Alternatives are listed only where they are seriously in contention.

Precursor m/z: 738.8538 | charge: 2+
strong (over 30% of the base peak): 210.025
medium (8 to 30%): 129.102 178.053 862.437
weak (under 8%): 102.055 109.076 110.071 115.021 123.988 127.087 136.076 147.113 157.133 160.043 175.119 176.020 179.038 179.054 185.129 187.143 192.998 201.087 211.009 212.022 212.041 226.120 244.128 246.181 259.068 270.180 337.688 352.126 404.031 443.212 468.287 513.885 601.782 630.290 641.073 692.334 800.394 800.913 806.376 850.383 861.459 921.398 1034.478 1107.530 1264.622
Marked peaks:
E immonium	102.055
Y immonium	136.076
a2	157.133
y1	175.119
b2	185.129
b4	443.212
y5	692.334
y6	806.376
y7	921.398
y8	1034.478
Potential peptides:
- LAEEIDNPEYQR, probability 90%
Modified residues: none
Molecular formula: C63H97N17O24
Precursor error: +2.6 ppm
Observed mass: 1475.693 Da
Order taken from the database: L1-A2, P8-Q11

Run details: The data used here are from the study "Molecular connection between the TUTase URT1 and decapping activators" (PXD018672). organism=Arabidopsis thaliana. Protein digestion was performed with trypsin.